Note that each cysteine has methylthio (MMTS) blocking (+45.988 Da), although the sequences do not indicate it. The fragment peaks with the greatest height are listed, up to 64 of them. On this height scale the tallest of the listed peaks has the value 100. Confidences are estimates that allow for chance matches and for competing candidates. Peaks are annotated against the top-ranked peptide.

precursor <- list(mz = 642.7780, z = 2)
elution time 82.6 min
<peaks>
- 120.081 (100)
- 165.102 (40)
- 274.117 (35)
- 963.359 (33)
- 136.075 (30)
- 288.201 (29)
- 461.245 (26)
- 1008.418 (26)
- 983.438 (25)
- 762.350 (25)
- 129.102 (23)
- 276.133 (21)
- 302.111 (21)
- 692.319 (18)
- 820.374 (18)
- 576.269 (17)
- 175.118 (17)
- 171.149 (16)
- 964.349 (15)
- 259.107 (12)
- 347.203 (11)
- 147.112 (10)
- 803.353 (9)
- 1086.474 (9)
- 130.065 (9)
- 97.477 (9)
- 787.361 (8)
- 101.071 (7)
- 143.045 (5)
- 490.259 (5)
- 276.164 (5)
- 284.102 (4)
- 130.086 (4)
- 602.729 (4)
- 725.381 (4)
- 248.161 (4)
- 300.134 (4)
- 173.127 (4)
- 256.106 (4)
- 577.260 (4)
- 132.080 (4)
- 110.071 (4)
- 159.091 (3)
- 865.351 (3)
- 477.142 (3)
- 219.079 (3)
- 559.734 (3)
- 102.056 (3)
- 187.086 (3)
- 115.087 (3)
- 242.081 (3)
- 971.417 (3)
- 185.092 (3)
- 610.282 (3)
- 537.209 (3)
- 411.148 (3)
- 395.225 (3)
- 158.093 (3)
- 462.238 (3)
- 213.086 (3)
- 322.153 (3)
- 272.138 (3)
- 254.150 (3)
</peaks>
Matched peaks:
* 175.118 = y1 +R
* 288.201 = y2 +L
* 490.259 = y4 +SD
* 692.319 = y6 +SD
* 820.374 = y7 +Q
* 983.438 = y8 +Y
* 302.111 = b2 +DW
* 158.093 = y1-NH3
* 803.353 = y7-NH3
* 284.102 = b2-H2O
* 274.117 = a2
* 101.071 = Imm-Q
* 136.075 = Imm-Y
* 159.091 = Imm-W
Candidates:
  DWYQSDSDLR (99%)
Mods: none
Calculated mass: 1283.5418 Da
Precursor mass error: -0.3 ppm
Protein match: Nucleoporin NUP157 (NUP157, P40064)
Protein's organism: Saccharomyces cerevisiae
Order taken from the database: D1-W2, S5-D6, S7-D8

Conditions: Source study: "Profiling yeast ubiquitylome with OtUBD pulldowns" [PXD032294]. The sample was prepared from Saccharomyces cerevisiae. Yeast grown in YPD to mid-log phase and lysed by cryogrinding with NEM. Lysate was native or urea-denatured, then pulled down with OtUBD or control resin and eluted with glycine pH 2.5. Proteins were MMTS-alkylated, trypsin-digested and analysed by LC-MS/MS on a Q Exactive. Recorded for this sample: material: whole cell lysate, affinity pulldown eluate; medium: YPD; time: mid-exponential phase. The sample was digested using trypsin. Spectra were acquired on Q Exactive.